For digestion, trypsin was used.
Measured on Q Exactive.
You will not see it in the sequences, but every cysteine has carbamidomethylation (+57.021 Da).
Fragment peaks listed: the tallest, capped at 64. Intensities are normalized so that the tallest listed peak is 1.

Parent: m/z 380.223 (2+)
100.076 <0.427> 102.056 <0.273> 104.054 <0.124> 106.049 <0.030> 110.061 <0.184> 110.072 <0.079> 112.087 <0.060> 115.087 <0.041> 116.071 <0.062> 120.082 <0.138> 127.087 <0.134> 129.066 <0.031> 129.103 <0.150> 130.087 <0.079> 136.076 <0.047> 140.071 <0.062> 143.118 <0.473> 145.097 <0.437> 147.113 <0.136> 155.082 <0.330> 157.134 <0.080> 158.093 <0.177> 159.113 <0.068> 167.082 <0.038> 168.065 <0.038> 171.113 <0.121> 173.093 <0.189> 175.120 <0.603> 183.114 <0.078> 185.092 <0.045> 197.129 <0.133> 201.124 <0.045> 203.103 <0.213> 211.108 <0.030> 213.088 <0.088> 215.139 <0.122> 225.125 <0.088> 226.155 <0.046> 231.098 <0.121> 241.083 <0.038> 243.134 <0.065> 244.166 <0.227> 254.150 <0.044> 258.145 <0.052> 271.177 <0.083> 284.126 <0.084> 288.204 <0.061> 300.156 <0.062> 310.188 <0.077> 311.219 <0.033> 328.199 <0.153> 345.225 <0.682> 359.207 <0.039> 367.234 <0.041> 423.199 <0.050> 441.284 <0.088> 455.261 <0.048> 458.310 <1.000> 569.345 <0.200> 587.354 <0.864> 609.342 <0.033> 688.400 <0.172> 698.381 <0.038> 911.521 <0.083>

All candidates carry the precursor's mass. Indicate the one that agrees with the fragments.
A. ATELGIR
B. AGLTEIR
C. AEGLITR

A, i.e. ATELGIR. The b and y ion matches total 7 for A, 4 for B and 2 for C.

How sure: confident
Peak annotations: 102.056: Imm-E, 112.087: Imm-R-NH3, 143.118: internal LG-CO, 145.097: a(2), 155.082: b(2)-H2O, 158.093: y(1)-NH3, 171.113: internal LG, 173.093: b(2), 175.120: y(1), 203.103: internal TE-CO, 213.088: internal TE-H2O, 215.139: internal EL-CO, 225.125: internal EL-H2O, 231.098: internal TE, 243.134: internal EL, 271.177: y(2)-NH3, 284.126: b(3)-H2O, 288.204: y(2), 300.156: internal ELG, 328.199: y(3)-NH3, 345.225: y(3), 441.284: y(4)-NH3, 458.310: y(4), 569.345: y(5)-H2O, 587.354: y(5), 688.400: y(6)